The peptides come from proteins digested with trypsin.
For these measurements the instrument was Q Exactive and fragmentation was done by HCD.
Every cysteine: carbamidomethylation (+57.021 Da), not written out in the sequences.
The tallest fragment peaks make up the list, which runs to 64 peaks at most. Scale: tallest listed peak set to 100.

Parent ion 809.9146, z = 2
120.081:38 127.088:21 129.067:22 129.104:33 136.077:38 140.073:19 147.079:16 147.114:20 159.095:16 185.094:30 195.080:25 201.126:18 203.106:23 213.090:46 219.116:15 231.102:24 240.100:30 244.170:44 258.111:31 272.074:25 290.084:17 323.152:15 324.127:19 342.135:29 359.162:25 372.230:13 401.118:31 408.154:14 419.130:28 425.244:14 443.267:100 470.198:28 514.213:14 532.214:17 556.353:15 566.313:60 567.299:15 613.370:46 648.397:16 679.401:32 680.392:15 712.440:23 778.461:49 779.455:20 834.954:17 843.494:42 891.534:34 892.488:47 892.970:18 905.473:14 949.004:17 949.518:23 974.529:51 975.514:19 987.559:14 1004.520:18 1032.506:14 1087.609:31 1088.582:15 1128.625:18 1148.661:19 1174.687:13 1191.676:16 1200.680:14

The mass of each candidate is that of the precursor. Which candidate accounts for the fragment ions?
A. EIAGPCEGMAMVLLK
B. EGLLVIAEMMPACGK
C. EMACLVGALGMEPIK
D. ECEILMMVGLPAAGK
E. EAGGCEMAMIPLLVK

D - ECEILMMVGLPAAGK. How many b and y ions match? 1 for A, 1 for B, 1 for C, 11 for D and 2 for E.

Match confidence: 99%
Fragment matches: 147.114 = y1 +K | 443.267 = y5 | 556.353 = y6 +L | 613.370 = y7 +G | 712.440 = y8 +V | 843.494 = y9 +M | 974.529 = y10 +M | 1087.609 = y11 +L | 1200.680 = y12 +I | 290.084 = b2 +EC | 419.130 = b3 +E | 532.214 = b4 +I | 129.104 = y1-18 | 272.074 = b2-18 | 401.118 = b3-18 | 514.213 = b4-18